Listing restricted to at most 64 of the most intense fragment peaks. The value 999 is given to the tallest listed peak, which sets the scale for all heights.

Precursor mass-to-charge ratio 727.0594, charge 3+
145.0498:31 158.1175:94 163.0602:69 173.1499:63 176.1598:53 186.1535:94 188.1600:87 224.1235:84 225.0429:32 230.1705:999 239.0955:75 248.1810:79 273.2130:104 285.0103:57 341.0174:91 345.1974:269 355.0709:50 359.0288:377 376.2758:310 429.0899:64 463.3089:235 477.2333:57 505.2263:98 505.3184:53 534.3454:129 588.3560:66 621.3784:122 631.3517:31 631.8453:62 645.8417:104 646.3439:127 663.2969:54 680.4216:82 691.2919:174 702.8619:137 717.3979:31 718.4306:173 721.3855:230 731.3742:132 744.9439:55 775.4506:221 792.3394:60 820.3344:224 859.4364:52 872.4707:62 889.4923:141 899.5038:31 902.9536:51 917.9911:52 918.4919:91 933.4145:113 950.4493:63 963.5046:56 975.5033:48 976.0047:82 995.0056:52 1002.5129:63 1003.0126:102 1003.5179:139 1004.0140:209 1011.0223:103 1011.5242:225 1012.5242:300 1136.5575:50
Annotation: 376.2758 y1; 463.3089 y2; 534.3454 y3; 621.3784 y4; 718.4306 y5; 775.4506 y6; 889.4923 y7; 680.4216 y9++; 744.9439 y10++; 917.9911 y13++; 345.1974 b1; 505.2263 b2; 691.2919 b4; 820.3344 b5; 933.4145 b6; 645.8417 b7++; 702.8619 b8++; 731.3742 b9++; 872.4707 y7-NH3; 477.2333 a2; 663.2969 a4; 792.3394 a5; 721.3855 prec-NH3+++; 230.1705 intact tag; 646.3439 b7++ M+1; 918.4919 y13++ M+1
Best candidate: (+229.16)-DC(+57.02)GEELK(+229.16)NGPSASK(+229.16)
Conf.: 0.99
PTMs: a TMT 6/10/11-plex tag on the N-terminus, carbamidomethylation on C2, a TMT 6/10/11-plex tag on K7 and a TMT 6/10/11-plex tag on K14; Chemical formula: C83[13C]12H158N21[15N]3O31S; Calculated monoisotopic mass: 2178.1559 Da; Share of listed intensity explained: 57%; Neutral mass: 2178.156 Da

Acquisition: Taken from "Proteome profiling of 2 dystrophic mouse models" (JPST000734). The sample is from Mus musculus. Sample conditions: strain: C57BL/6 background; material: tibialis anterior muscle; health: mixed: healthy and Duchenne muscular dystrophy models; time: 16 weeks of age; multiplexed genotypes: wild type, mdx, mdx52 (3 mice each); fraction: IEF fraction 59. Enzyme: trypsin. MS2 spectra: HCD, acquired on Q Exactive.